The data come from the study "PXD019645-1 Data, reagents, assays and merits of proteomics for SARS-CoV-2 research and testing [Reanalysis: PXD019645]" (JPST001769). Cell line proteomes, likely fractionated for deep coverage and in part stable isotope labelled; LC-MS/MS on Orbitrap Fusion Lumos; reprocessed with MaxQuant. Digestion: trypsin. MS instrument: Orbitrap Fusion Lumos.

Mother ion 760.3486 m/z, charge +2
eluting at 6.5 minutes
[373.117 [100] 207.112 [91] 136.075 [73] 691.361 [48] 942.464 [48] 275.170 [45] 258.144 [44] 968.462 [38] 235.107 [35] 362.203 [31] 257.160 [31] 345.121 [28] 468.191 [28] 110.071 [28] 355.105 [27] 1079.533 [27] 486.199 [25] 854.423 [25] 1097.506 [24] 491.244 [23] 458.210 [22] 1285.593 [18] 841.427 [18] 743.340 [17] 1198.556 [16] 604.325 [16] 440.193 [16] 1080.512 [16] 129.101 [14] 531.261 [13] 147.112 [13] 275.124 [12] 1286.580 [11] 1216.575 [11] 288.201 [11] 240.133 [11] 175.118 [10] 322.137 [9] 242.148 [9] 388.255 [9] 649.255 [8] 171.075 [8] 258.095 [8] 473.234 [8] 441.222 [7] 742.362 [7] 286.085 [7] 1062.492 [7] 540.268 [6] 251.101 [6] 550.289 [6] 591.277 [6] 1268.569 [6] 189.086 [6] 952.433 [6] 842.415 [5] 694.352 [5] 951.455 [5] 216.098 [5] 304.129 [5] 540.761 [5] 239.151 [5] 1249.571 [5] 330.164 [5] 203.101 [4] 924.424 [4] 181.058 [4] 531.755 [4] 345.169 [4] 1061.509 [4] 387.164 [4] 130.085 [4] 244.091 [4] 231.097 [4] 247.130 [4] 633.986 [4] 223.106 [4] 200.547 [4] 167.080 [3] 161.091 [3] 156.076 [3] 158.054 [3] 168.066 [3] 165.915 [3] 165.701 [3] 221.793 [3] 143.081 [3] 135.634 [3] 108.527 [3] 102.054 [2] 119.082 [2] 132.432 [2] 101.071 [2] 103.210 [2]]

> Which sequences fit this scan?
AYSTENYSLESQK
Est. probability: 0.99
Next best: none found

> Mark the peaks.
- 207.112: a2
- 136.075: imm(Y)
- 691.361: y6
- 275.170: y2
- 258.144: y2-NH3
- 968.462: y8
- 235.107: b2
- 362.203: y3
- 257.160: y2-H2O
- 854.423: y7
- 1097.506: y9
- 491.244: y4
- 1285.593: y11
- 1198.556: y10
- 604.325: y5
- 129.101: y1-H2O
- 147.112: y1
- 322.137: b3
- 171.075: int. ST-H2O
- 473.234: y4-H2O
- 251.101: int. YS
- 1268.569: y11-NH3
- 189.086: int. ST
- 216.098: int. SQ
- 304.129: b3-H2O
- 330.164: int. SLE
- 203.101: int. TE-CO
- 130.085: y1-NH3
- 244.091: int. EN
- 231.097: int. TE
- 223.106: int. YS-CO
- 161.091: int. ST-CO
- 102.054: imm(E)
- 101.071: imm(Q)